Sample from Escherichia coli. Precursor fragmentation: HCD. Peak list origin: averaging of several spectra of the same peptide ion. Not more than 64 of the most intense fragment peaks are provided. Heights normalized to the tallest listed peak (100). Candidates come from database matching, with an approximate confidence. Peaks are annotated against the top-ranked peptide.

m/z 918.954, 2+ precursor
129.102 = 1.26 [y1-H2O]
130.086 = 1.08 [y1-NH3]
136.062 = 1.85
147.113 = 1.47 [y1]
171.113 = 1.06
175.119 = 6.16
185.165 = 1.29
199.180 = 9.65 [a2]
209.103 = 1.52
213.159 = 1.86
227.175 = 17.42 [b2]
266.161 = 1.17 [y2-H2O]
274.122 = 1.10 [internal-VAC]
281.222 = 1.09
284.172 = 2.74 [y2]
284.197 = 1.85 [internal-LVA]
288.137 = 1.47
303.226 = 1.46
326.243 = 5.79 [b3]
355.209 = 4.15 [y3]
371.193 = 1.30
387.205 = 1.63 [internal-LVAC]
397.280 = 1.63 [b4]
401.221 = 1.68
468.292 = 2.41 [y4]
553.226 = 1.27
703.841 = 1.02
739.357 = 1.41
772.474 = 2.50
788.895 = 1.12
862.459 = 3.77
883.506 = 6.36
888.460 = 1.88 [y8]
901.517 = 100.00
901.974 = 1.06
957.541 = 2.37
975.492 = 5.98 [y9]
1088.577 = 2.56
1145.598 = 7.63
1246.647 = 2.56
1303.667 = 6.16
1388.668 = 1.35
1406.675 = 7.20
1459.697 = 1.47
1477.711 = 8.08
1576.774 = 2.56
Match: ILVACGTGM(ox)STSTMIAHK
Chance of being right: 99%
PTMs: oxidation on M9
Chemical formula: C76H133N21O25S3
Calculated mass: 1835.8944 Da
Matched intensity: 25%
Protein: Putative phosphotransferase enzyme IIB component SgcB (sgcB, P58035)
Species: Escherichia coli